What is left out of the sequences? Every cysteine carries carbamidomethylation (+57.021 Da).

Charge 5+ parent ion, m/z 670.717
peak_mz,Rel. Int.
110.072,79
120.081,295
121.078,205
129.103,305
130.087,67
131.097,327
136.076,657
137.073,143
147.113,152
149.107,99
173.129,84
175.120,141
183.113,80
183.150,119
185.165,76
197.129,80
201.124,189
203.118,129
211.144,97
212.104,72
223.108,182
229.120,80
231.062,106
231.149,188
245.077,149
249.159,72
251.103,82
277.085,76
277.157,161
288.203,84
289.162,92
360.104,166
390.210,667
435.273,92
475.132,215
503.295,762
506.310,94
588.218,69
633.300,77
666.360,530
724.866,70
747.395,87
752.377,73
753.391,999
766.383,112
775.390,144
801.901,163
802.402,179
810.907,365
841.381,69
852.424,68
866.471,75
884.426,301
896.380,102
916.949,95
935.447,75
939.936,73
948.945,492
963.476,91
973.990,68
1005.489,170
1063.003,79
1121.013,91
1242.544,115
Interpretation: KKDFETAIQHYSTAM(+15.99)EIDDEDISYITNR 99%
Modifications: oxidation on M15
Elemental formula: C144H221N37O53S
Intensity explained: 74%
Bond coverage: 15 of 27
Protein: Hsp70-Hsp90 organizing protein 2 (HOP2, Q5XEP2)
Location: 256-283
Fragment assignments: [(110.072, "immonium H"), (120.081, "immonium F"), (129.103, "b2(2+)"), (136.076, "immonium Y"), (173.129, "IS-CO internal"), (175.120, "y1"), (183.113, "IS-H2O internal"), (201.124, "IS internal"), (223.108, "YS-CO internal"), (229.120, "ID internal"), (231.062, "DD internal"), (245.077, "DE internal"), (249.159, "YI-CO internal"), (251.103, "YS internal"), (277.085, "M(+15.99)E internal"), (277.157, "YI internal"), (289.162, "y2"), (360.104, "DDE internal"), (390.210, "y3"), (475.132, "DDED internal"), (503.295, "y4"), (666.360, "y5"), (724.866, "b12(2+)"), (753.391, "y6"), (766.383, "b13-H2O(2+)"), (775.390, "b13(2+)"), (801.901, "b14-H2O(2+)"), (802.402, "b14-H2O(2+) M+1"), (810.907, "b14(2+)"), (866.471, "y7"), (884.426, "b15(2+)"), (939.936, "b16-H2O(2+)"), (948.945, "b16(2+)"), (1005.489, "b17(2+)"), (1063.003, "b18(2+)"), (1242.544, "b21(2+)")]

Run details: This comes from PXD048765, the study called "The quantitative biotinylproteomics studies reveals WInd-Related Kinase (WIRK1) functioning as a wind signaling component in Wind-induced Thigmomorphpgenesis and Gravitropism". The analysed material came from Arabidopsis thaliana. Sample conditions: material: aerial parts; treatment: wind 4 m/s for 5 min; genotype: MKK2-TurboID transgenic. What were the spectra measured on? Orbitrap Fusion Lumos.